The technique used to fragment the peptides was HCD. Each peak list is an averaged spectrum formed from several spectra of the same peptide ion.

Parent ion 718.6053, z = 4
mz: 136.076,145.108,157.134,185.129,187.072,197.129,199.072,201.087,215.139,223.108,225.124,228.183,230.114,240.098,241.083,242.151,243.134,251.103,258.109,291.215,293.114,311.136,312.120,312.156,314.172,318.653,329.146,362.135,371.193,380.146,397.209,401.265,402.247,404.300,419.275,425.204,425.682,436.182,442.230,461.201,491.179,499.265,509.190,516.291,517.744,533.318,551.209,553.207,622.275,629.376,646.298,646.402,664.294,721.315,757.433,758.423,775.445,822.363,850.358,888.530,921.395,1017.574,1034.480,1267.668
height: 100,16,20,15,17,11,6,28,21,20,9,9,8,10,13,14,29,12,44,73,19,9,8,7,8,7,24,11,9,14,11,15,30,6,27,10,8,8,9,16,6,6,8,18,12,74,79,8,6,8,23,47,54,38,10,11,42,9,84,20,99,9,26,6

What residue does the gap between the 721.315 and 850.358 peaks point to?
The distance between the peaks is 129.043, which fits the residue mass of glutamate (E), 129.043.

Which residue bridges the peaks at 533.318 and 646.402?
Measured gap 113.084 versus residue mass 113.084: a match to leucine or isoleucine (L/I).

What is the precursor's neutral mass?
Result 2870.392 Da; calc: (m/z − 1.00728) × 4.

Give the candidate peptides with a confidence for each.
[iTRAQ4plex]-MC[Carbamidomethyl]DIGEAIQEAIESYEIELNQK[iTRAQ4plex]
Match confidence: 0.99
Could also be: none in contention

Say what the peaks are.
imm Y 136.076, b7 921.395, b6 850.358, b3 551.209, y3 533.318, y1 291.215, b4 664.294, y4 646.402, internal QE 258.109, y5 775.445, b5 721.315, y2-NH3 402.247, internal IE 243.134, internal EA 201.087, y2 419.275, b8 1034.480, internal QEA 329.146, internal IE-CO 215.139, internal AI-CO 157.134, y6 888.530, internal SY-CO 223.108, internal YE 293.114, y3-NH3 516.291, internal GE 187.072, cleaved tag 145.108, internal AI 185.129, y2-H2O 401.265, internal ESY 380.146, internal IQ 242.151, internal SY 251.103, y5-NH3 758.423, internal ESY-H2O 362.135, internal QE-H2O 240.098, y5-H2O 757.433, y7 1017.574, internal QEA-H2O 311.136, a6 822.363, internal EAIQ 442.230, internal IQE 371.193, internal IE-H2O 225.124, y4-NH3 629.376, internal EAI 314.172, internal ESYE 509.190, internal QE-CO 230.114, b2 436.182, y9 1267.668